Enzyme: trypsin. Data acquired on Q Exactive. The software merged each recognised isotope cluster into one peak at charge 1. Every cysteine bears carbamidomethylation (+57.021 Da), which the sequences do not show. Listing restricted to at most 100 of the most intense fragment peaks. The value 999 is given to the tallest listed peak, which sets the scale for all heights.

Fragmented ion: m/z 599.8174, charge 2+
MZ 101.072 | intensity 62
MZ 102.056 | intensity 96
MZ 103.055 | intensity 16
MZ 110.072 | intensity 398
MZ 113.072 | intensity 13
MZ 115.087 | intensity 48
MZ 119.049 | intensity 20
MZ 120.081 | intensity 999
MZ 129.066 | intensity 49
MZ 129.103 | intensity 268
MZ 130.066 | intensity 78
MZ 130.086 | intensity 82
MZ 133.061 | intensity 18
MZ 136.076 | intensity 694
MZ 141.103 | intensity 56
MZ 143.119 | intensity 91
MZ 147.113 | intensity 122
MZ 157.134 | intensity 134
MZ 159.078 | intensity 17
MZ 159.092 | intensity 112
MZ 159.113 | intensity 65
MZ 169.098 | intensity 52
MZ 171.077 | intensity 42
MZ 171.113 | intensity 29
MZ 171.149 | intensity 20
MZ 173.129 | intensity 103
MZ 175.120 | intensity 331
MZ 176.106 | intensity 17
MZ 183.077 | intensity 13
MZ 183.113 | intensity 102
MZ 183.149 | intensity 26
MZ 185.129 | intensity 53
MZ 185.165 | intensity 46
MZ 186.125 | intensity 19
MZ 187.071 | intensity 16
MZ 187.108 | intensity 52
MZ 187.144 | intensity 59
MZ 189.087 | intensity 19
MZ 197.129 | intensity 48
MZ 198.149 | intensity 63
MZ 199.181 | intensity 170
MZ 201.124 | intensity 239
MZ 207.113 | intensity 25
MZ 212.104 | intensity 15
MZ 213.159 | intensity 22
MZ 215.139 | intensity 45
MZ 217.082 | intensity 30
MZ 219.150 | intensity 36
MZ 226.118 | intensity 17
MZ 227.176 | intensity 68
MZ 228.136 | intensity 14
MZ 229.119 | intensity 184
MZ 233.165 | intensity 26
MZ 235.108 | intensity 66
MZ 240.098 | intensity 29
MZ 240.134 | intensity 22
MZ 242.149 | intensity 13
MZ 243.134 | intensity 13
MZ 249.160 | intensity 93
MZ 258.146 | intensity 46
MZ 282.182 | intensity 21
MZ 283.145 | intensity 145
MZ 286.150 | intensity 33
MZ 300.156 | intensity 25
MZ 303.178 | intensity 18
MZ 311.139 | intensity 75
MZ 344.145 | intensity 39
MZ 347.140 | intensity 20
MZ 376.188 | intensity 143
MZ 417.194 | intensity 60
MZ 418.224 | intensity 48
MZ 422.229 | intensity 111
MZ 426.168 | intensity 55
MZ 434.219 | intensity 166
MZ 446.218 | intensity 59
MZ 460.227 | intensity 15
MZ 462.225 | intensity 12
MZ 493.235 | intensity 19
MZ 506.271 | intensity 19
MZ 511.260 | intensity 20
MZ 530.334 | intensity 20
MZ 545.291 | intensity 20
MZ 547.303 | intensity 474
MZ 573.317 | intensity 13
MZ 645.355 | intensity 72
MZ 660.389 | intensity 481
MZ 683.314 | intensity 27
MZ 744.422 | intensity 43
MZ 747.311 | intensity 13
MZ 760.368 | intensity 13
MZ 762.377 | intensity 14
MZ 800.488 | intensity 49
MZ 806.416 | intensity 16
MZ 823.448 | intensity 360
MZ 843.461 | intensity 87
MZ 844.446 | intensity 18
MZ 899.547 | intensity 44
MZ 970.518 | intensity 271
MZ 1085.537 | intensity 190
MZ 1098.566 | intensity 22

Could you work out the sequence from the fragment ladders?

Since the precursor at m/z 599.8174 has charge 2+, its neutral mass is 1197.620 Da.

y series, read from the C-terminus, beginning at water plus a proton (19.018):
y1 175.120: +156.102 = R
y2 303.178: +128.058 = Q
y3 434.219: +131.041 = M
y4 547.303: +113.084 = L/I
y5 660.389: +113.086 = L/I
y6 823.448: +163.059 = Y
y7 970.518: +147.070 = F
y8 1085.537: +115.019 = D
Remainder from the last y ion to MH+: 113.09 = L/I

b ions: N-terminus first, starting mass one proton (1.007):
b2 229.119: +228.112 = a gap, perhaps D + L/I, or E + V, or M + P
b3 376.188: +147.069 = F

The assignment is LDFYILMQR, and calculation gives its mass as 1197.622 Da. Telling L from I takes more than these masses.

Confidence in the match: firm
Ions assigned: y1 = 175.120; y2 = 303.178; y3 = 434.219; y4 = 547.303; y5 = 660.389; y6 = 823.448; y7 = 970.518; y8 = 1085.537; b2 = 229.119; b3 = 376.188; y2-NH3 = 286.150; y3-NH3 = 417.194; y6-NH3 = 806.416; a2 = 201.124; IL-CO internal = 199.181; IL internal = 227.176; FY-CO internal = 283.145; FY internal = 311.139; DFY internal = 426.168; imm Q = 101.072; imm F = 120.081; imm Y = 136.076